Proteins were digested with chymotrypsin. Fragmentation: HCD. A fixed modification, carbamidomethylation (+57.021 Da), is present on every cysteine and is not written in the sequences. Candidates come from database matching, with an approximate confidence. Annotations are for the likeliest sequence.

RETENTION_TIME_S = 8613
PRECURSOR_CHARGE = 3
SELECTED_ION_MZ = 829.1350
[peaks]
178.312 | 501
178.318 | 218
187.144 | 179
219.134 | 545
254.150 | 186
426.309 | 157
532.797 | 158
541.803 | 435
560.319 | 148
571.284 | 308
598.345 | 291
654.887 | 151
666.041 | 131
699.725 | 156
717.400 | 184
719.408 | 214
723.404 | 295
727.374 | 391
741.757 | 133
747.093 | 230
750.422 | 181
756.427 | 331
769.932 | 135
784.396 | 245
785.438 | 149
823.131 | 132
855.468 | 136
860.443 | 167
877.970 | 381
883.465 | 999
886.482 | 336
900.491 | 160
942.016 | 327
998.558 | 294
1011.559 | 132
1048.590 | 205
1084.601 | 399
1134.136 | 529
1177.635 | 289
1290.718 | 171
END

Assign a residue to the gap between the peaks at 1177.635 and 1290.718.
They sit 113.083 apart, and that matches leucine or isoleucine (L/I) (residue mass 113.084).

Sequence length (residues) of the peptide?
Number of residues: 24.

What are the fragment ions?
219.134	y2
1048.590	y10
1177.635	y11
1290.718	y12
571.284	b5
727.374	b7
784.396	b8
883.465	b9
1011.559	b10
541.803	b11++
598.345	b12++
654.887	b13++
719.408	b14++
769.932	b15++
877.970	b17++
942.016	b18++
998.558	b19++
1084.601	b21++
1134.136	b22++
532.797	b11-H2O++
855.468	a9
823.131	parent-H2O+++
426.309	internal KALL

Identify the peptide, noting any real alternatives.
RADLDGVGVKALLETSEKITAVSL (99%)

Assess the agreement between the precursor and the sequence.
Expected m/z 829.1339; deviation +1.3 ppm.